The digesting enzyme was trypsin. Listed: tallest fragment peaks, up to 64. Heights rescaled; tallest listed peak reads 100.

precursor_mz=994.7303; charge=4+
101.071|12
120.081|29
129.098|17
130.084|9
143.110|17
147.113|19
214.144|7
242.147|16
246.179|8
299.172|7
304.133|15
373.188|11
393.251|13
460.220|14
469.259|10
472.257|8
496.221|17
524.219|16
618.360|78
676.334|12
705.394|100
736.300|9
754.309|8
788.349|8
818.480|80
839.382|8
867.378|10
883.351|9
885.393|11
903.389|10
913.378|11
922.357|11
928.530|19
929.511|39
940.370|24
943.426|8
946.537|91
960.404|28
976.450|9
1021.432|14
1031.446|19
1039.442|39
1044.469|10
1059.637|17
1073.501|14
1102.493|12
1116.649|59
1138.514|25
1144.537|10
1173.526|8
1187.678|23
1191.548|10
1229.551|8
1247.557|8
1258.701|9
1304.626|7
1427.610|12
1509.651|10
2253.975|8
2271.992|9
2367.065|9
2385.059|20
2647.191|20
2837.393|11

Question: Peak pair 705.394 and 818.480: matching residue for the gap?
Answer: The observed gap, 113.086, agrees with the residue mass of leucine or isoleucine (L/I), 113.084.

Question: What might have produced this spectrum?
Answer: GVM[Oxidation]GYTEDAVVSSDFLGDTHSSIFDAAAGIQLSPQFVK (confidence 99%)

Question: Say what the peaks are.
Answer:
705.394 y6
946.537 y8
818.480 y7
618.360 y5
1116.649 y10
929.511 y8-NH3
1039.442 b10
120.081 F immonium
1138.514 b11
940.370 b9
1187.678 y11
2647.191 b25
2385.059 b23
147.113 y1
928.530 y8-H2O
1059.637 y9
496.221 a5
524.219 b5
304.133 b3
1021.432 b10-H2O
460.220 b5-CH4SO
393.251 y3
101.071 Q immonium
1427.610 b14
922.357 b9-H2O
373.188 int(PQF)
130.084 y1-NH3
2367.065 b23-H2O
736.300 b7-H2O
1258.701 y12
2271.992 b22
246.179 y2
472.257 int(PQFV)
754.309 b7
2253.975 b22-H2O
299.172 int(GIQ)

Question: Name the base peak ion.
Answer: At m/z 705.394 the ion is y6, which denotes the last 6 residues (SPQFVK), charge 1+.